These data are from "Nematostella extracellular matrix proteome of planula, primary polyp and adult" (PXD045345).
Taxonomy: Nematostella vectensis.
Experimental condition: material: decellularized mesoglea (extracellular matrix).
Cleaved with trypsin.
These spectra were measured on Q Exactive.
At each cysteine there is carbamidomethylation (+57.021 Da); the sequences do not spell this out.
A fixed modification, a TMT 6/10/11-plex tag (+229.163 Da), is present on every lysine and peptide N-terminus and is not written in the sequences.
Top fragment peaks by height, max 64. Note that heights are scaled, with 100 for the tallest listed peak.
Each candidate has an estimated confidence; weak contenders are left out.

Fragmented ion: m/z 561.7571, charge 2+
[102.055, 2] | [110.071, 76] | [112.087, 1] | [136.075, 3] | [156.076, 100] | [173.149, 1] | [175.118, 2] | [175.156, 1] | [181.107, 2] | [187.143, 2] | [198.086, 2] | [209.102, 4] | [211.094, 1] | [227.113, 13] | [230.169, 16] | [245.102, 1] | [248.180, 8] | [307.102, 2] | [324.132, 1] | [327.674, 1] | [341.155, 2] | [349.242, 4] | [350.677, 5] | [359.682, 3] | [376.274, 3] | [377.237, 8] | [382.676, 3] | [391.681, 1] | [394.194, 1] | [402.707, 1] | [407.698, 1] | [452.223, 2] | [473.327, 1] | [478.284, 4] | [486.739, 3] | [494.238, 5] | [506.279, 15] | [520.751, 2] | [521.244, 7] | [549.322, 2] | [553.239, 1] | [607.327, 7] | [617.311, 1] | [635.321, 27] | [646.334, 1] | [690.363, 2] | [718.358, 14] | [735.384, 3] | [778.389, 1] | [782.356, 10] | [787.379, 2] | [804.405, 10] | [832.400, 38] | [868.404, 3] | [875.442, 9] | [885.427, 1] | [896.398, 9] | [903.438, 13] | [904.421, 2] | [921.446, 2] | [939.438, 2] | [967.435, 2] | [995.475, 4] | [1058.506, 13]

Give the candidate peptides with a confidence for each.
FEEM(ox)NAH
P(correct): 99%
Also possible: none in contention

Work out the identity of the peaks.
102.06 immonium E; 110.07 immonium H; 156.08 y1; 209.10 y2-H2O; 227.11 y2; 230.17 tag ion; 324.13 y3-NH3; 341.16 y3; 349.24 a1; 377.24 b1; 478.28 a2; 506.28 b2; 553.24 parent-NH3++; 607.33 a3; 617.31 b3-H2O; 635.32 b3; 718.36 b4-CH4SO; 782.36 b4; 832.40 b5-CH4SO; 868.40 a5; 896.40 b5; 903.44 b6-CH4SO; 939.44 a6; 967.44 b6